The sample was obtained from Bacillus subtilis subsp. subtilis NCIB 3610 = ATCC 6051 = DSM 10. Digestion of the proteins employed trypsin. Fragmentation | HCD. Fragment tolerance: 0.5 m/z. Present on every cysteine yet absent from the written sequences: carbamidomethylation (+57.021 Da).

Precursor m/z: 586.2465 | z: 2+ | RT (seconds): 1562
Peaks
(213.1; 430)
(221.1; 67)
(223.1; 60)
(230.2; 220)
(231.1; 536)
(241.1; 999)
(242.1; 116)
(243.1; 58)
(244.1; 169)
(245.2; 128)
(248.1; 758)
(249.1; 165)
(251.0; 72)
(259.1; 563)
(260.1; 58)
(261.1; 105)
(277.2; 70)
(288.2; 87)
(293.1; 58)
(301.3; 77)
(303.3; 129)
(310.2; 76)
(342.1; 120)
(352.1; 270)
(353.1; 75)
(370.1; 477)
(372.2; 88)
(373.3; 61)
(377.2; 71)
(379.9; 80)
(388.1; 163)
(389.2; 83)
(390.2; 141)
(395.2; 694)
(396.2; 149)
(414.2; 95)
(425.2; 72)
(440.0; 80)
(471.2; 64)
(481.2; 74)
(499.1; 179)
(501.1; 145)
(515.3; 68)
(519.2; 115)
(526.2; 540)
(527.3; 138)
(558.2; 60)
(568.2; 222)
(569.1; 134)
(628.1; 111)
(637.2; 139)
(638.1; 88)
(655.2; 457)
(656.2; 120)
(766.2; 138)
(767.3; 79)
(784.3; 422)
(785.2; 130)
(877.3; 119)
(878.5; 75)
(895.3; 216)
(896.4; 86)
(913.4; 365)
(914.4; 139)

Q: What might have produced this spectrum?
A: EEEEEMFTK
Certainty: 99%

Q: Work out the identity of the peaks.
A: 231.1 (a2) | 241.1 (b2-18) | 248.1 (y2) | 259.1 (b2) | 370.1 (b3-18) | 377.2 (y3-18) | 388.1 (b3) | 395.2 (y3) | 396.2 (y3 M+1) | 499.1 (b4-18) | 526.2 (y4) | 527.3 (y4 M+1) | 628.1 (b5-18) | 655.2 (y5) | 656.2 (y5 M+1) | 784.3 (y6) | 785.2 (y6 M+1) | 913.4 (y7) | 914.4 (y7 M+1)

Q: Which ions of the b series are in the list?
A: b2 and b3.

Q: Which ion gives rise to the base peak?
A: The annotation at m/z 241.1 is b2-18, which stands for the first 2 residues (EE), charge 1+ after loss of water.

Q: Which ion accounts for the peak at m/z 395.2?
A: m/z 395.2 corresponds to y3, i.e. the last 3 residues (FTK), charge 1+.